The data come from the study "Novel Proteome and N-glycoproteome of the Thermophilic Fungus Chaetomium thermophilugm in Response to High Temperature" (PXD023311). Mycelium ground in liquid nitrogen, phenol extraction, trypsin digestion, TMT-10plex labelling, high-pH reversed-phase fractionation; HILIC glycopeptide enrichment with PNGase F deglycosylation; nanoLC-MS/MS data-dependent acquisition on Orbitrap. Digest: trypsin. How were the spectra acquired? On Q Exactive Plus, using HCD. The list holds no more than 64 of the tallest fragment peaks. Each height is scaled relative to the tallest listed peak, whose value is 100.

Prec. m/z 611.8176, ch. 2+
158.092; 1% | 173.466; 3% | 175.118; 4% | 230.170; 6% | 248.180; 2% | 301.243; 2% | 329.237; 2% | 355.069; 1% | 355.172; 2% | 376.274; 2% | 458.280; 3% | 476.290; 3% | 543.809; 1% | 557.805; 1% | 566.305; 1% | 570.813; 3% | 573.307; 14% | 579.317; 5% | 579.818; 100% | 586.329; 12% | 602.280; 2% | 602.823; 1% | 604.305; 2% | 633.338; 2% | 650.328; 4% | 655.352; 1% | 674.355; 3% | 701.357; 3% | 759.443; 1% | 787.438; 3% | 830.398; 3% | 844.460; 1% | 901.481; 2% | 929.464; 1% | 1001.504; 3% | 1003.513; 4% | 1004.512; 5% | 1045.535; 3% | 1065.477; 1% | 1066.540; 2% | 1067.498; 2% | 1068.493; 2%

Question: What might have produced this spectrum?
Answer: [+229.1629]-VEN[+0.9840]TIGGM[+15.9949]R
Reliability: 0.99
Other possibilities: none in contention

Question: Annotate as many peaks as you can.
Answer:
ion	m/z
y1	175.12
y6	650.33
b1	329.24
b2	458.28
b3	573.31
b4	674.36
b5	787.44
b6	844.46
b7	901.48
y1-NH3	158.09
y6-CH4SO	586.33
y7-CH4SO	701.36
y8-CH4SO	830.40
a1	301.24
a5	759.44
precursor-CH4SO 2+	579.82
cleaved tag	230.17

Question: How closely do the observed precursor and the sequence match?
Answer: The m/z calculates to 611.8186, so the error is -1.6 ppm.